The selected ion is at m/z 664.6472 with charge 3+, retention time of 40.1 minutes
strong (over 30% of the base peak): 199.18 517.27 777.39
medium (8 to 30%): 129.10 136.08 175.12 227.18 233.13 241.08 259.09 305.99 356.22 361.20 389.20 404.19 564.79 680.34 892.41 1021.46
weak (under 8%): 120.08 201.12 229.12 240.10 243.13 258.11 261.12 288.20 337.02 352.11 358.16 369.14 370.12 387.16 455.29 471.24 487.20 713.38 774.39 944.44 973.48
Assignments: y1 = 175.12, y3 = 404.19, y4 = 517.27, y5 = 680.34, y6 = 777.39, y6²⁺ = 389.20, y7 = 892.41, y8 = 1021.46, b2 = 227.18, b3 = 356.22, b4 = 455.29, b6 = 713.38, a2 = 199.18, internal EV-CO = 201.12, internal EV = 229.12, internal PY-CO = 233.13, internal EQ-H2O = 240.10, internal EE-H2O = 241.08, internal IE = 243.13, internal EQ = 258.11, internal EE = 259.09, internal PY = 261.12, internal EVE = 358.16, internal IEVE = 471.24, internal EVEE = 487.20, imm. Y = 136.08
Putative IDs:
- IIEVEEEQEDPYLNDR at M+1, probability 90%
Mods: none
Formula: C85H131N21O34
Theoretical neutral mass: 1989.9167 Da
From protein: Fibulin-1 (FBLN1, P23142)
Residues: 164-179
Taxon: Homo sapiens
Observed mass: 1990.920 Da (M+1 peak)
Residues whose order the peaks leave open: E7-Q8, N14-D15

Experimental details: The sample derives from Homo sapiens. Digested with trypsin. The data were collected using HCD fragmentation.